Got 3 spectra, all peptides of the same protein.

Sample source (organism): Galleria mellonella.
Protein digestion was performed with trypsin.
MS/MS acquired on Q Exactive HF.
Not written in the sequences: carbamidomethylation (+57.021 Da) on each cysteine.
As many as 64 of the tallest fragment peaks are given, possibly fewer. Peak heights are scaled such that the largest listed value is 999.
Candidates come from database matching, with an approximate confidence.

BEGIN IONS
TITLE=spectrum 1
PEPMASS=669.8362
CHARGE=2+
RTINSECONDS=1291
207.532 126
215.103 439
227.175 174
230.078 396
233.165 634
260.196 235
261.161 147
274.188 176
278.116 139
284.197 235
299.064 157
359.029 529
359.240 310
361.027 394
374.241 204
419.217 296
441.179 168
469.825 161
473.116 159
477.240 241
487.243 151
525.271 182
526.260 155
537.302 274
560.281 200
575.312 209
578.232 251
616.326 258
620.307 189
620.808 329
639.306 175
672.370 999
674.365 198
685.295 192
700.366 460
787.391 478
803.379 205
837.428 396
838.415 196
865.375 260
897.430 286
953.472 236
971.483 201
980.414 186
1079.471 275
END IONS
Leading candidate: VDSSLHYYNIK
Match probability: 0.90
Peak annotations:
260.196: y2
374.241: y3
537.302: y4
700.366: y5
837.428: y6
419.217: y6^2
620.307: y10^2
215.103: b2
639.306: b6
1079.471: b9
441.179: int(YYN)
578.232: int(HYYN)

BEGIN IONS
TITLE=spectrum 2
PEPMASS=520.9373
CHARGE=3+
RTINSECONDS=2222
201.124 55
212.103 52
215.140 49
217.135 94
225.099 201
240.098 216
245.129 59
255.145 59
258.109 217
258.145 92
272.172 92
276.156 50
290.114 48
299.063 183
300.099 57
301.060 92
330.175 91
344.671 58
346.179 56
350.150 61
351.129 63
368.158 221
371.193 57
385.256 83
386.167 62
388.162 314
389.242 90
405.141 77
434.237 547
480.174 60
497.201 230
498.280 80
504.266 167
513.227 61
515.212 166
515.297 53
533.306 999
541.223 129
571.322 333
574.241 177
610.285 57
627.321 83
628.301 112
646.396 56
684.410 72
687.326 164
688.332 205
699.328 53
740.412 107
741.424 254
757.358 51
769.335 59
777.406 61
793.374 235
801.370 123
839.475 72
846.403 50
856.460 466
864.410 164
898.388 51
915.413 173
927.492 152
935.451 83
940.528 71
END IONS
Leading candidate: SHYWLNNIVSTAR
Match probability: 0.99
Peak annotations:
434.237: y4
533.306: y5
646.396: y6
225.099: b2
388.162: b3
574.241: b4
687.326: b5
801.370: b6
915.413: b7
330.175: y3-NH3
515.297: y5-H2O
856.460: y8-H2O
898.388: b7-NH3

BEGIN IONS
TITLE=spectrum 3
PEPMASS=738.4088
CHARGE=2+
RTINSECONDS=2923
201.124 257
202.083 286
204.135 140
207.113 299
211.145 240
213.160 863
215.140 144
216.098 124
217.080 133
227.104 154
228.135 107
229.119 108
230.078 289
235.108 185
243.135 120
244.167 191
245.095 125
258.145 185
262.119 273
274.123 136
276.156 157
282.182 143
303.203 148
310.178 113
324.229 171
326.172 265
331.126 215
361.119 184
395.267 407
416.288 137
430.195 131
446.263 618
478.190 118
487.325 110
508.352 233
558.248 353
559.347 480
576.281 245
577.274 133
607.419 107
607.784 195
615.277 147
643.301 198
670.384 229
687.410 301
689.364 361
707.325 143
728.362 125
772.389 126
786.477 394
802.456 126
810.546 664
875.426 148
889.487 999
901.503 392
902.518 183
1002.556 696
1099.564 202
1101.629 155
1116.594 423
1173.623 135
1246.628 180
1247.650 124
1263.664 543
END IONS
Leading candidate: LVFNTDVQIGLEK
Match probability: 0.99
Peak annotations:
276.156: y2
446.263: y4
559.347: y5
687.410: y6
786.477: y7
901.503: y8
1002.556: y9
1116.594: y10
1263.664: y11
213.160: b2
258.145: y2-H2O
670.384: y6-NH3
1099.564: y10-NH3
1246.628: y11-NH3
772.389: b7-NH3
331.126: int(NTD)
430.195: int(NTDV)
Probable co-eluting peptide: YASENVPLIAIVGK (2+, m/z 737.42): y2 204.135, b2 235.108, y3 303.203, y4 416.288, y5 487.325, y8 810.546

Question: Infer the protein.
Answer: Bleomycin hydrolase (LOC113515110, A0ABM3ML01).

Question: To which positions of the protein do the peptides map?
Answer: VDSSLHYYNIK (72-82), SHYWLNNIVSTAR (137-149), LVFNTDVQIGLEK (374-386).

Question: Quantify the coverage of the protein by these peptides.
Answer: The sequence coverage is 37 of 486 residues, equal to 8%.